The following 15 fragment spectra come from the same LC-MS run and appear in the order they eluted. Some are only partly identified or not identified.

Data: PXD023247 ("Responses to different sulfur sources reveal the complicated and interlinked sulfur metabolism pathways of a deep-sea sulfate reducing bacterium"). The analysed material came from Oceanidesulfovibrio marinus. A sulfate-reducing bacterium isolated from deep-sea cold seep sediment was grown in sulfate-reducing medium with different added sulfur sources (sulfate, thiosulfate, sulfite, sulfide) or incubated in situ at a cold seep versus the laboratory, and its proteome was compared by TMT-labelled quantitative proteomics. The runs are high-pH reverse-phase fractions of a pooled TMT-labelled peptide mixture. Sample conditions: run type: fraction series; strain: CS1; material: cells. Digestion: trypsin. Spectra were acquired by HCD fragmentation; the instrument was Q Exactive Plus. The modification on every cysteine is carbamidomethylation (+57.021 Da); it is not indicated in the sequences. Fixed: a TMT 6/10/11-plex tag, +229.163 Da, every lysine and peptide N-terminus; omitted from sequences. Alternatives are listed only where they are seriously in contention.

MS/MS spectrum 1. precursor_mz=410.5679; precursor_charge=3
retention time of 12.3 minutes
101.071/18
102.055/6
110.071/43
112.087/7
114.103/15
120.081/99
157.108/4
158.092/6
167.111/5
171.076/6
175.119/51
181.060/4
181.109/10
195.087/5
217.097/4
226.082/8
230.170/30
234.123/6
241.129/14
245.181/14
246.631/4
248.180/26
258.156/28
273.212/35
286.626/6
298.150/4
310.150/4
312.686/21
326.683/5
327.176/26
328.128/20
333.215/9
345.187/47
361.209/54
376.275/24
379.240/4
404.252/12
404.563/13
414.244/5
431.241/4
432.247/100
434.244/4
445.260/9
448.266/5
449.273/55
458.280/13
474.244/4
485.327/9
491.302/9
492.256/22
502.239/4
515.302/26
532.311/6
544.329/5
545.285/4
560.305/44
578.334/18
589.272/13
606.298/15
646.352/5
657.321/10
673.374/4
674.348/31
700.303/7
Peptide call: LDGHSDK
Confidence: good
Molecular formula: C47[13C]8H90N12[15N]2O17
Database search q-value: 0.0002
Precursor neutral mass: 1228.682 Da
Fragment ions:
* 376.275 = y(1)
* 491.302 = y(2)
* 578.334 = y(3)
* 458.280 = b(2)
* 515.302 = b(3)
* 326.683 = b(4)^2+
* 404.563 = precursor-H2O^3+
* 110.071 = H immonium
* 230.170 = tag ion

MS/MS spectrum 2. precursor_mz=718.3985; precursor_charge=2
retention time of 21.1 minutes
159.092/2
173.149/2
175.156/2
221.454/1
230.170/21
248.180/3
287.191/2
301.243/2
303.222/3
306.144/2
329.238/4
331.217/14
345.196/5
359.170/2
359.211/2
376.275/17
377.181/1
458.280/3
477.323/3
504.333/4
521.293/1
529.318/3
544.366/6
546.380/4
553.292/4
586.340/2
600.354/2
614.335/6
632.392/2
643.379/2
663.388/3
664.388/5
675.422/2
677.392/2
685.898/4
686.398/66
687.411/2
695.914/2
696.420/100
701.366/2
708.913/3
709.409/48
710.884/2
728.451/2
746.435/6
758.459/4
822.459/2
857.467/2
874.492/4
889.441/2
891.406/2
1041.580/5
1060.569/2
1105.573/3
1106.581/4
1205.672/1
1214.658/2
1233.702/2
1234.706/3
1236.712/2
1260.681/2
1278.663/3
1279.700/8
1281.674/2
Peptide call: TPADM(+15.99)EGLK
Confidence: good
Molecular formula: C56[13C]8H108N12[15N]2O20S
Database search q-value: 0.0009
Precursor neutral mass: 1434.782 Da
Fragment ions:
* 376.275 = y(1)
* 546.380 = y(3)
* 675.422 = y(4)
* 822.459 = y(5)
* 1105.573 = y(8)
* 553.292 = y(8)^2+
* 331.217 = b(1)
* 614.335 = b(4)
* 758.459 = y(5)-CH4SO
* 1041.580 = y(8)-CH4SO
* 521.293 = y(8)-CH4SO^2+
* 303.222 = a(1)
* 586.340 = a(4)
* 686.398 = precursor-CH4SO^2+
* 230.170 = tag ion
* 1106.581 = y(8) 13C

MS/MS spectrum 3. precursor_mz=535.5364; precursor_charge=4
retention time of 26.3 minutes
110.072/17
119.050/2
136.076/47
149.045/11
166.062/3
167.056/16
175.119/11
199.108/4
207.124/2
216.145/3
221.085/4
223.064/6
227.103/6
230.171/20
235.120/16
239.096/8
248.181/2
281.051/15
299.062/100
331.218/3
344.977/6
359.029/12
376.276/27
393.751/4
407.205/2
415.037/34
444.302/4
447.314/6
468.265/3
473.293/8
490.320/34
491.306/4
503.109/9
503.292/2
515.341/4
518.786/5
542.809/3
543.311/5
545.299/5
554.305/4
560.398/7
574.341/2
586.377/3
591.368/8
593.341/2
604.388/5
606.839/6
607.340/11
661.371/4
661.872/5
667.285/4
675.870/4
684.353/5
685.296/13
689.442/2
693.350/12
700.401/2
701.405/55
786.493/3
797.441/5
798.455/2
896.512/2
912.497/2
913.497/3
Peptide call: TIAADPHTAYDYTNK
Confidence: firm
Molecular formula: C90[13C]8H149N21[15N]2O30
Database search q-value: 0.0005
Precursor neutral mass: 2138.116 Da
Fragment ions:
* 376.276 = y(1)
* 490.320 = y(2)
* 591.368 = y(3)
* 331.218 = b(1)
* 444.302 = b(2)
* 515.341 = b(3)
* 586.377 = b(4)
* 701.405 = b(5)
* 798.455 = b(6)
* 468.265 = b(7)^2+
* 518.786 = b(8)^2+
* 554.305 = b(9)^2+
* 693.350 = b(11)^2+
* 473.293 = y(2)-NH3
* 574.341 = y(3)-NH3
* 545.299 = b(9)-H2O^2+
* 407.205 = PHTA internal
* 685.296 = PHTAYD internal
* 110.072 = H immonium
* 136.076 = Y immonium
* 230.171 = tag ion

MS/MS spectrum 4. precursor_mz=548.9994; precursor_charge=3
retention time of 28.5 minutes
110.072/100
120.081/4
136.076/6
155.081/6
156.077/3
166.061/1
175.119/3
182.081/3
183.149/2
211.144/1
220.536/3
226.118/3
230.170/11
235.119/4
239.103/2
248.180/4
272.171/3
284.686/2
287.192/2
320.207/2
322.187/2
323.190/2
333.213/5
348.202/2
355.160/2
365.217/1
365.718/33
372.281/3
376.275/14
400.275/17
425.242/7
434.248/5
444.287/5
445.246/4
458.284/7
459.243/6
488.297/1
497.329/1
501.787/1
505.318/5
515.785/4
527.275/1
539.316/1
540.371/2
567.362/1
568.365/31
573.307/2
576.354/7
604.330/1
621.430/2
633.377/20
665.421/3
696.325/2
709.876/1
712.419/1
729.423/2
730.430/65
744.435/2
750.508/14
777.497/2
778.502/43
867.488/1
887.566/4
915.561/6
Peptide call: GLPAPLHPGAEK
Confidence: firm
Molecular formula: C70[13C]8H127N17[15N]2O19
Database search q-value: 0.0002
Precursor neutral mass: 1643.976 Da
Fragment ions:
* 376.275 = y(1)
* 505.318 = y(2)
* 576.354 = y(3)
* 633.377 = y(4)
* 730.430 = y(5)
* 365.718 = y(5)^2+
* 867.488 = y(6)
* 434.248 = y(6)^2+
* 539.316 = y(8)^2+
* 287.192 = b(1)
* 400.275 = b(2)
* 497.329 = b(3)
* 568.365 = b(4)
* 665.421 = b(5)
* 778.502 = b(6)
* 915.561 = b(7)
* 458.284 = b(7)^2+
* 712.419 = y(5)-H2O
* 425.242 = y(6)-H2O^2+
* 372.281 = a(2)
* 540.371 = a(4)
* 750.508 = a(6)
* 887.566 = a(7)
* 155.081 = PG internal
* 183.149 = LP-CO internal
* 211.144 = LP internal
* 226.118 = PGA internal
* 235.119 = HP internal
* 348.202 = PLH internal
* 355.160 = PGAE internal
* 110.072 = H immonium
* 230.170 = tag ion

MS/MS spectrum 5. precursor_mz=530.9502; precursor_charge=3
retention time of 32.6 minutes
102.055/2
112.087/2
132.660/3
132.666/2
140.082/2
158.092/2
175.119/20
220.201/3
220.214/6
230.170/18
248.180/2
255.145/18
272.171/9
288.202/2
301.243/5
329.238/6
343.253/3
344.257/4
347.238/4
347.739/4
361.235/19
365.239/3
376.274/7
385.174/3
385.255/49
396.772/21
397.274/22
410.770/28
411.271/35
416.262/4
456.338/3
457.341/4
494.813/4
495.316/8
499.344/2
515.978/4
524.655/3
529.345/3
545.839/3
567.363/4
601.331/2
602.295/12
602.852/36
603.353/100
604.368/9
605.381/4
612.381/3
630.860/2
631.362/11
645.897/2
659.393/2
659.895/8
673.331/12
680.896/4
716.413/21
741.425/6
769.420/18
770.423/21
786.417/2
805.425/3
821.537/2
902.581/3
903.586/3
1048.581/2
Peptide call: EQDAIEM(+15.99)IQLR
Confidence: good
Molecular formula: C64[13C]4H116N17[15N]O23S
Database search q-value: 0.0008
Precursor neutral mass: 1589.829 Da
Fragment ions:
* 175.119 = y(1)
* 288.202 = y(2)
* 416.262 = y(3)
* 529.345 = y(4)
* 805.425 = y(6)
* 602.295 = b(3)
* 673.331 = b(4)
* 786.417 = b(5)
* 158.092 = y(1)-NH3
* 612.381 = y(5)-CH4SO
* 741.425 = y(6)-CH4SO
* 102.055 = E immonium
* 112.087 = R-NH3 immonium
* 230.170 = tag ion

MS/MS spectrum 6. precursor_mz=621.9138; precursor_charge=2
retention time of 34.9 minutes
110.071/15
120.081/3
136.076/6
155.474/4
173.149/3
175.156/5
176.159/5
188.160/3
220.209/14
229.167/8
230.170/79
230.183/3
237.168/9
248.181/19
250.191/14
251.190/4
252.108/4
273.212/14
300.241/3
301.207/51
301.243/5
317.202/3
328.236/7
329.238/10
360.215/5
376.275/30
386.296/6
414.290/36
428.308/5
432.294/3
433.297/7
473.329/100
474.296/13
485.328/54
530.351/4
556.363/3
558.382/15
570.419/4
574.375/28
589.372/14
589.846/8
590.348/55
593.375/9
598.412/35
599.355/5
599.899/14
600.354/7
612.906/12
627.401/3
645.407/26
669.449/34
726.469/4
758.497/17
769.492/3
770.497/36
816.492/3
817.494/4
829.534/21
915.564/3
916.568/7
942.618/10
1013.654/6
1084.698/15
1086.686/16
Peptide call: ALALATPK
Confidence: firm
Molecular formula: C52[13C]8H105N11[15N]2O14
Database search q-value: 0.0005
Precursor neutral mass: 1241.813 Da
Fragment ions:
* 376.275 = y(1)
* 473.329 = y(2)
* 574.375 = y(3)
* 645.407 = y(4)
* 758.497 = y(5)
* 829.534 = y(6)
* 942.618 = y(7)
* 301.207 = b(1)
* 414.290 = b(2)
* 485.328 = b(3)
* 598.412 = b(4)
* 669.449 = b(5)
* 770.497 = b(6)
* 556.363 = y(3)-H2O
* 627.401 = y(4)-H2O
* 273.212 = a(1)
* 386.296 = a(2)
* 570.419 = a(4)
* 612.906 = precursor-H2O^2+
* 230.170 = tag ion

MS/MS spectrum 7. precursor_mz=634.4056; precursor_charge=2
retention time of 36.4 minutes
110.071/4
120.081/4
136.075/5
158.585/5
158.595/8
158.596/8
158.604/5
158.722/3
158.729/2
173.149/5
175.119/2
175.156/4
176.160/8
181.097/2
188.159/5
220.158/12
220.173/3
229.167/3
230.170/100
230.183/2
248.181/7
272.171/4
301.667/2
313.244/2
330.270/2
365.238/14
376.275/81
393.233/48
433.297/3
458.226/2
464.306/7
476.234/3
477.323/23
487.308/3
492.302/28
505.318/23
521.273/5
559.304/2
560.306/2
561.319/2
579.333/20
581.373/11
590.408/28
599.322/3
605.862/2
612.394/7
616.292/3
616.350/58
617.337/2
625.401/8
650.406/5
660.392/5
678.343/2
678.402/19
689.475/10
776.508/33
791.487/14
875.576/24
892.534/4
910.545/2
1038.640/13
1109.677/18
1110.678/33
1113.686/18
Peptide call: YVSVLTK
Confidence: firm
Molecular formula: C54[13C]8H104N10[15N]2O15
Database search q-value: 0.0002
Precursor neutral mass: 1266.797 Da
Fragment ions:
* 376.275 = y(1)
* 477.323 = y(2)
* 590.408 = y(3)
* 689.475 = y(4)
* 776.508 = y(5)
* 875.576 = y(6)
* 393.233 = b(1)
* 492.302 = b(2)
* 579.333 = b(3)
* 678.402 = b(4)
* 791.487 = b(5)
* 892.534 = b(6)
* 561.319 = b(3)-H2O
* 660.392 = b(4)-H2O
* 365.238 = a(1)
* 464.306 = a(2)
* 650.406 = a(4)
* 625.401 = precursor-H2O^2+
* 136.075 = Y immonium
* 230.170 = tag ion

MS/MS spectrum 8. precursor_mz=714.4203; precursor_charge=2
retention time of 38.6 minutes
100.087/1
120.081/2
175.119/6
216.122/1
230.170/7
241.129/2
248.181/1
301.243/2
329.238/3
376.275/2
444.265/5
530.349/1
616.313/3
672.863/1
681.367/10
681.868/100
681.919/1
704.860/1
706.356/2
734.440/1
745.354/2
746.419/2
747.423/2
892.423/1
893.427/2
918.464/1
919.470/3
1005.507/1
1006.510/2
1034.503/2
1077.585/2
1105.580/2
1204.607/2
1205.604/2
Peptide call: TYSLGFGPK
Confidence: good
Molecular formula: C62[13C]8H108N12[15N]2O17
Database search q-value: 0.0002
Precursor neutral mass: 1426.826 Da
Fragment ions:
* 376.275 = y(1)
* 530.349 = y(3)
* 734.440 = y(5)
* 120.081 = F immonium
* 230.170 = tag ion
Apparently also in the isolation window: VDGDEFLVM(+15.99)R (2+, m/z 713.37): y(1) 175.119, b(2) 444.265, b(4) 616.313, b(5) 745.354, b(6) 892.423, b(7) 1005.507

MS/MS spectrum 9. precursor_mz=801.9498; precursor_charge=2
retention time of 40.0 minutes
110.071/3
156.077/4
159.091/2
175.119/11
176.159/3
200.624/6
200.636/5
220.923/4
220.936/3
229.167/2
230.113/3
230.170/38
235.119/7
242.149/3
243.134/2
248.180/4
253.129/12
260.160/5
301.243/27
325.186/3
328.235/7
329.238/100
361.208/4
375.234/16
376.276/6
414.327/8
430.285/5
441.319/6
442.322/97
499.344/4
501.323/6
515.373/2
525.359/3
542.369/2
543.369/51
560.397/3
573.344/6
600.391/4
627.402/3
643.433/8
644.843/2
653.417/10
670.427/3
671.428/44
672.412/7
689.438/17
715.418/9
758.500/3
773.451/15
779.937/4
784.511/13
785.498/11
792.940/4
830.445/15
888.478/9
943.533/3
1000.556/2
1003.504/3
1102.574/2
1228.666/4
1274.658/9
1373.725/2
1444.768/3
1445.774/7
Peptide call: VTAVDDIGLDTVR
Confidence: firm
Molecular formula: C66[13C]4H120N17[15N]O24
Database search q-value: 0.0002
Precursor neutral mass: 1601.885 Da
Fragment ions:
* 175.119 = y(1)
* 375.234 = y(3)
* 773.451 = y(7)
* 888.478 = y(8)
* 1003.504 = y(9)
* 1102.574 = y(10)
* 1274.658 = y(12)
* 329.238 = b(1)
* 430.285 = b(2)
* 501.323 = b(3)
* 600.391 = b(4)
* 715.418 = b(5)
* 830.445 = b(6)
* 943.533 = b(7)
* 1000.556 = b(8)
* 1228.666 = b(10)
* 301.243 = a(1)
* 792.940 = precursor-H2O^2+
* 230.170 = tag ion

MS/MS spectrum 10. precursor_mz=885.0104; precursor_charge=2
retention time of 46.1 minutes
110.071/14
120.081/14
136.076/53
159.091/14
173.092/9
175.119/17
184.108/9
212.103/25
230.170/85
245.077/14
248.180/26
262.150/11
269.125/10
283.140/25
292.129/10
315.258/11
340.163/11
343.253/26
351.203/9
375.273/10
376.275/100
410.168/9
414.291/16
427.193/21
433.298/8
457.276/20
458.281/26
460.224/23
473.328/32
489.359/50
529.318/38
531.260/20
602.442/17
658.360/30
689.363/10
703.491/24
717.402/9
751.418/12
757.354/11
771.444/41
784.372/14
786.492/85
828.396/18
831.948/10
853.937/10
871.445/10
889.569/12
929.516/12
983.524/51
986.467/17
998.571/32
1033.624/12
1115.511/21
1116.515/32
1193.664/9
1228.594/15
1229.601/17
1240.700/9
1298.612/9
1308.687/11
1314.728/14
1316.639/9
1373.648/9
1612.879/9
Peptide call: LADELPDPAEIK
Confidence: firm
Molecular formula: C74[13C]8H135N15[15N]2O25
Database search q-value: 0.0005
Precursor neutral mass: 1768.006 Da
Fragment ions:
* 376.275 = y(1)
* 489.359 = y(2)
* 786.492 = y(5)
* 998.571 = y(7)
* 1240.700 = y(9)
* 343.253 = b(1)
* 414.291 = b(2)
* 529.318 = b(3)
* 658.360 = b(4)
* 771.444 = b(5)
* 983.524 = b(7)
* 315.258 = a(1)
* 230.170 = tag ion

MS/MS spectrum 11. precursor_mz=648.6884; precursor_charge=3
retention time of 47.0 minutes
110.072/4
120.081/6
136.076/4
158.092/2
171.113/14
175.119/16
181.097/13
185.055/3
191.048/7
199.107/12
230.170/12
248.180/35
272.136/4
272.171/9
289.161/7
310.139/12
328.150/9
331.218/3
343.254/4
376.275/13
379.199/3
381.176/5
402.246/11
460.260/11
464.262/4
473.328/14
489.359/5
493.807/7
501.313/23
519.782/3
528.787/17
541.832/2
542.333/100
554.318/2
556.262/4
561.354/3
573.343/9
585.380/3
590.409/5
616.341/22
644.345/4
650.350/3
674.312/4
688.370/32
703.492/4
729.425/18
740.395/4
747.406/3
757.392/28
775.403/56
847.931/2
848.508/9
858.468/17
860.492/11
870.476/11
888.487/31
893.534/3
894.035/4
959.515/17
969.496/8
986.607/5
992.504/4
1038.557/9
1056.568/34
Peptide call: TEIDSLPTELDVINR
Confidence: firm
Molecular formula: C81[13C]4H143N20[15N]O30
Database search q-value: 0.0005
Precursor neutral mass: 1943.043 Da
Fragment ions:
* 175.119 = y(1)
* 289.161 = y(2)
* 402.246 = y(3)
* 501.313 = y(4)
* 616.341 = y(5)
* 729.425 = y(6)
* 858.468 = y(7)
* 959.515 = y(8)
* 1056.568 = y(9)
* 528.787 = y(9)^2+
* 331.218 = b(1)
* 460.260 = b(2)
* 573.343 = b(3)
* 688.370 = b(4)
* 775.403 = b(5)
* 888.487 = b(6)
* 158.092 = y(1)-NH3
* 272.136 = y(2)-NH3
* 1038.557 = y(9)-H2O
* 519.782 = y(9)-H2O^2+
* 757.392 = b(5)-H2O
* 870.476 = b(6)-H2O
* 747.406 = a(5)
* 860.492 = a(6)
* 171.113 = PT-CO internal
* 181.097 = PT-H2O internal
* 199.107 = PT internal
* 310.139 = PTE-H2O internal
* 328.150 = PTE internal
* 556.262 = PTELD internal
* 230.170 = tag ion

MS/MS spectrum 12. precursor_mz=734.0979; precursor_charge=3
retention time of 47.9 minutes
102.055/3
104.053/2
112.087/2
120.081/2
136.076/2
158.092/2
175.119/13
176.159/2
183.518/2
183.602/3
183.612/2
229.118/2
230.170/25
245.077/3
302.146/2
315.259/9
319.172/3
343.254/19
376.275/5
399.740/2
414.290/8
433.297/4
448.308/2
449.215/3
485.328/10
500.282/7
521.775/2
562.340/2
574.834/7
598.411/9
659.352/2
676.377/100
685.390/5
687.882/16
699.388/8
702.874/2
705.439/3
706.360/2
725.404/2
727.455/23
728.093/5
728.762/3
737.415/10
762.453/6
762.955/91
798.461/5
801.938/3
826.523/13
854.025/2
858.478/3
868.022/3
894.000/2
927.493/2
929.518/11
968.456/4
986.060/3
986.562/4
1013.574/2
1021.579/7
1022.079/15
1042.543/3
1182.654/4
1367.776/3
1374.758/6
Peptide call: IAALEVPEKDPLFGSR
Confidence: firm
Molecular formula: C95[13C]8H168N22[15N]2O28
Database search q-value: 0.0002
Precursor neutral mass: 2199.272 Da
Fragment ions:
* 175.119 = y(1)
* 319.172 = y(3)
* 676.377 = y(6)
* 574.834 = y(8)^2+
* 1374.758 = y(10)
* 687.882 = y(10)^2+
* 737.415 = y(11)^2+
* 801.938 = y(12)^2+
* 858.478 = y(13)^2+
* 894.000 = y(14)^2+
* 929.518 = y(15)^2+
* 343.254 = b(1)
* 414.290 = b(2)
* 485.328 = b(3)
* 598.411 = b(4)
* 727.455 = b(5)
* 826.523 = b(6)
* 705.439 = b(9)^2+
* 762.955 = b(10)^2+
* 868.022 = b(12)^2+
* 158.092 = y(1)-NH3
* 302.146 = y(3)-NH3
* 449.215 = y(4)-NH3
* 659.352 = y(6)-NH3
* 315.259 = a(1)
* 728.093 = precursor-H2O^3+
* 229.118 = EV internal
* 699.388 = PEKD internal
* 102.055 = E immonium
* 112.087 = R-NH3 immonium
* 120.081 = F immonium
* 230.170 = tag ion

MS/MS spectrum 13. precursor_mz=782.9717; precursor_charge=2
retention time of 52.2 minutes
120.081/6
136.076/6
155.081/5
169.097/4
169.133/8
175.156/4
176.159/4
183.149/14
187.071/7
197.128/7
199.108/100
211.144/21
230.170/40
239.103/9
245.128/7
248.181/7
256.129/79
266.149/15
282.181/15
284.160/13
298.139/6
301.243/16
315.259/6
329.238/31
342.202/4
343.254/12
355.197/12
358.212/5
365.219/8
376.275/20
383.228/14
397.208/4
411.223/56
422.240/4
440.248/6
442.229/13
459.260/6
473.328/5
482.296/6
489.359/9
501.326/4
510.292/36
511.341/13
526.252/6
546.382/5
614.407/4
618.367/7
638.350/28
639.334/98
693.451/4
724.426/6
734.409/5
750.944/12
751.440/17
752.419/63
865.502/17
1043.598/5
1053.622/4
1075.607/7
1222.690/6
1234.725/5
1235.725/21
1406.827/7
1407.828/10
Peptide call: ISALEEFGIK
Confidence: good
Molecular formula: C67[13C]8H123N13[15N]2O20
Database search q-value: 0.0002
Precursor neutral mass: 1563.929 Da
Fragment ions:
* 376.275 = y(1)
* 489.359 = y(2)
* 546.382 = y(3)
* 693.451 = y(4)
* 1222.690 = y(9)
* 343.254 = b(1)
* 501.326 = b(3)
* 614.407 = b(4)
* 315.259 = a(1)
* 473.328 = a(3)
* 120.081 = F immonium
* 230.170 = tag ion

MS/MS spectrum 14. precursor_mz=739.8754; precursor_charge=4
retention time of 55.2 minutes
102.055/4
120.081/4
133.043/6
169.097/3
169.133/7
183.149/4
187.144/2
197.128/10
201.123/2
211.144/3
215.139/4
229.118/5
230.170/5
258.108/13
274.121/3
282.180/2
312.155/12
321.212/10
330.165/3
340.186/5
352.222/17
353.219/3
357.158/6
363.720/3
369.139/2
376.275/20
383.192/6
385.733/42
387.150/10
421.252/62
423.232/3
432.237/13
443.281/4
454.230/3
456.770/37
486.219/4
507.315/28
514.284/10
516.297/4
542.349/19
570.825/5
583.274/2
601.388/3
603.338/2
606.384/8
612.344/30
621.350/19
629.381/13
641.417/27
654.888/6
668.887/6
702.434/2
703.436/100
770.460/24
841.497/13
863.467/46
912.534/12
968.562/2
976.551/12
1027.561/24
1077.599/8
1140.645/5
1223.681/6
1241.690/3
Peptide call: TAGGIPIEFPAIAVCDGLAMNHEGMR
Confidence: tentative
Precursor neutral mass: 2955.472 Da
Fragment ions:
* 516.297 = b(4)
* 629.381 = b(5)
* 968.562 = b(8)
* 601.388 = a(5)
* 102.055 = E immonium
* 120.081 = F immonium
* 133.043 = C(cam) immonium
* 230.170 = tag ion
Apparently also in the isolation window: AAAVVEAADLTLCPVMK (3+, m/z 739.75): y(1) 376.275, b(3) 443.281, y(2) 507.315, b(4) 542.349, y(3) 606.384, b(5) 641.417, y(4) 703.436, b(6) 770.460, b(7) 841.497, y(5) 863.467, b(8) 912.534, y(6) 976.551, b(9) 1027.561, y(7) 1077.599, b(10) 1140.645, b(11) 1241.690

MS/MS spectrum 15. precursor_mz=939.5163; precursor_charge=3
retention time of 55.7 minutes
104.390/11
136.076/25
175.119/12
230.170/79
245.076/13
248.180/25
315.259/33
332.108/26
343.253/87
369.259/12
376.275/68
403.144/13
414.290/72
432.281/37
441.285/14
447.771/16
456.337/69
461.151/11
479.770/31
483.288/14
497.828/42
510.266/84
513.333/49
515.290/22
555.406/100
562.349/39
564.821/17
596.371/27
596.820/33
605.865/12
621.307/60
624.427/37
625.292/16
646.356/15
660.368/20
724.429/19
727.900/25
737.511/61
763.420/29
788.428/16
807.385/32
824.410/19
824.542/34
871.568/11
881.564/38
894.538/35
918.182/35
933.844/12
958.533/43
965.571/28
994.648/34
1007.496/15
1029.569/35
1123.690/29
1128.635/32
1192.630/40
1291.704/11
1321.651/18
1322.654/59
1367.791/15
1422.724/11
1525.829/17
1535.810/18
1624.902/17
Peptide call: LAPLLSGLESDEAVYAGLQM(+15.99)HK
Confidence: firm
Molecular formula: C120[13C]8H208N28[15N]2O38S
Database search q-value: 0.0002
Precursor neutral mass: 2815.527 Da
Fragment ions:
* 376.275 = y(1)
* 513.333 = y(2)
* 660.368 = y(3)
* 788.428 = y(4)
* 958.533 = y(6)
* 479.770 = y(6)^2+
* 1029.569 = y(7)
* 515.290 = y(7)^2+
* 1192.630 = y(8)
* 596.820 = y(8)^2+
* 1291.704 = y(9)
* 646.356 = y(9)^2+
* 343.253 = b(1)
* 414.290 = b(2)
* 624.427 = b(4)
* 737.511 = b(5)
* 824.542 = b(6)
* 881.564 = b(7)
* 994.648 = b(8)
* 1123.690 = b(9)
* 1525.829 = b(13)
* 1624.902 = b(14)
* 596.371 = y(3)-CH4SO
* 724.429 = y(4)-CH4SO
* 894.538 = y(6)-CH4SO
* 447.771 = y(6)-CH4SO^2+
* 965.571 = y(7)-CH4SO
* 483.288 = y(7)-CH4SO^2+
* 1128.635 = y(8)-CH4SO
* 564.821 = y(8)-CH4SO^2+
* 315.259 = a(1)
* 918.182 = precursor-CH4SO^3+
* 933.844 = precursor-NH3^3+
* 245.076 = DE internal
* 332.108 = ESD internal
* 403.144 = SDEA internal
* 461.151 = ESDE internal
* 136.076 = Y immonium
* 230.170 = tag ion
Apparently also in the isolation window: IIVPFAPGGAVDFTSR (2+, m/z 938.53): y(1) 175.119, b(2) 456.337, y(4) 510.266, b(3) 555.406, y(5) 625.292, y(13) 1321.651